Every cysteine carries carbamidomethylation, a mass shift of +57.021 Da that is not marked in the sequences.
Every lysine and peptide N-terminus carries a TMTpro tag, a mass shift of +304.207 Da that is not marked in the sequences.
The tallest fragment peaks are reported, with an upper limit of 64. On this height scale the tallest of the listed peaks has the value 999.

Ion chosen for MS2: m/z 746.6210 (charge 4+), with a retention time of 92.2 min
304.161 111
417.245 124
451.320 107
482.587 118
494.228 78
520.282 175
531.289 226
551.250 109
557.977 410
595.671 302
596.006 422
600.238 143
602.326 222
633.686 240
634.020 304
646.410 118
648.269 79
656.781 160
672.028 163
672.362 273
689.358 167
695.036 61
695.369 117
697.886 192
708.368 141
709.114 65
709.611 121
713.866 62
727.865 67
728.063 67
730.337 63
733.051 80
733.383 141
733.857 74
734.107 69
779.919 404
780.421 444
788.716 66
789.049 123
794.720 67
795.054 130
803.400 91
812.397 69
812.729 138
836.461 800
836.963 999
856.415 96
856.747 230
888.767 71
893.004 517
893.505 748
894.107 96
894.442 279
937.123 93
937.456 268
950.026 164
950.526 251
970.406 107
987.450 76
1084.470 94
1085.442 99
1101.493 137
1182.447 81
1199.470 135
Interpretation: IIDNHRYNDILLNDS(ph)NSANLER
Confidence in the match: 99%
Modifications: phosphorylation on S15
Molecular formula: C117[13C]7H201N36[15N]2O45P
Theoretical neutral mass: 2982.4521 Da
Intensity explained: 83%
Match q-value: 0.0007
Marked peaks: 836.963: b11^2 13C | 836.461: b11^2 | 893.505: b12^2 13C | 893.004: b12^2 | 780.421: b10^2 13C | 596.006: b12^3 13C | 557.977: b11^3 | 779.919: b10^2 | 634.020: b13^3 13C | 595.671: b12^3 | 894.442: b20^3 13C | 672.362: b14^3 13C | 937.456: b21^3 13C | 950.526: b13^2 13C | 633.686: b13^3 | 856.747: b19^3 13C | 531.289: y4 | 602.326: y5 | 520.282: b10^3 | 689.358: y6 | 950.026: b13^2 | 672.028: b14^3 | 656.781: y11^2 | 600.238: y10^2 | 1101.493: y10-H3PO4 | 1199.470: y10 | 795.054: b17^3 13C | 417.245: y3 | 482.587: b9^3 | 646.410: b3 | 304.161: y2 | 551.250: y10-H3PO4^2 | 970.406: y8 | 856.415: b19^3 | 894.107: b20^3 | 937.123: b21^3 | 803.400: y7 | 1182.447: y10-NH3 | 648.269: y11-NH3^2 | 494.228: y9-H3PO4^2 | 987.450: y9-H3PO4 | 794.720: b17^3

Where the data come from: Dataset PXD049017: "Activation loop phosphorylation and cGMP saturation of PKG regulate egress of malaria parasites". Sample organism: Plasmodium falciparum 3D7. Sample conditions: strain: 3D7; material: schizonts; treatment: compound 2 for 2 h then washout for 15 min; extract: phosphopeptides (SMOAC TiO2 and Fe-NTA), high pH reversed-phase fraction; tmt mix: PKG-GFP control, pkg T695A and pkg T695E lines (rapamycin treated), 3 biological x 2 technical replicates; fraction: 4. The digesting enzyme was trypsin. MS/MS on Orbitrap Eclipse, fragmentation by CID.